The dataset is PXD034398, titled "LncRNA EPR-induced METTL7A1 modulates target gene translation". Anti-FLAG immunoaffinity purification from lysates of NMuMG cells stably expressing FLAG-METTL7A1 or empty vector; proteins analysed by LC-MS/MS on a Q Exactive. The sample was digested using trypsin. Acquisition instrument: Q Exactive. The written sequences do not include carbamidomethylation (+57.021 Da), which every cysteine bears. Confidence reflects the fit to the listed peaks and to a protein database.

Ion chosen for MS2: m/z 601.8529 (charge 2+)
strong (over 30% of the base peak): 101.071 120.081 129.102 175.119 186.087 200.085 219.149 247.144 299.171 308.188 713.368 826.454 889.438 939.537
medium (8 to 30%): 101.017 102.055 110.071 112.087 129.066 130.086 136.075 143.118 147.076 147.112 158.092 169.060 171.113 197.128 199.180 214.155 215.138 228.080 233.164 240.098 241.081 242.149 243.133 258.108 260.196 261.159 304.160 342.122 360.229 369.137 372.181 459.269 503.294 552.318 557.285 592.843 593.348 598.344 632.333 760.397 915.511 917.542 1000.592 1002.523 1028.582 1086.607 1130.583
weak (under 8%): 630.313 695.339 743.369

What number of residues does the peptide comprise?
Number of residues: 10.

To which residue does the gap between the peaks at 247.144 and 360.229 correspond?
With a residue mass of 113.084, leucine or isoleucine (L/I) matches the gap of 113.085.

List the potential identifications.
1. VFLLDRGNIR - 0.99

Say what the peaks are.
175.119 -> y1; 459.269 -> y4; 308.188 -> y5++; 552.318 -> y9++; 247.144 -> b2; 360.229 -> b3; 915.511 -> b8; 1028.582 -> b9; 158.092 -> y1-NH3; 598.344 -> y5-NH3; 713.368 -> y6-NH3; 826.454 -> y7-NH3; 939.537 -> y8-NH3; 1086.607 -> y9-NH3; 219.149 -> a2; 1000.592 -> a9; 592.843 -> prec-H2O++; 593.348 -> prec-NH3++; 233.164 -> internal FL-CO; 261.159 -> internal FL; 112.087 -> R-NH3 immonium; 120.081 -> F immonium

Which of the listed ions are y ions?
y1, y4, y5 and y9.

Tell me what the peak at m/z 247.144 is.
What appears at m/z 247.144 is b2, namely the first 2 residues (VF), charge 1+.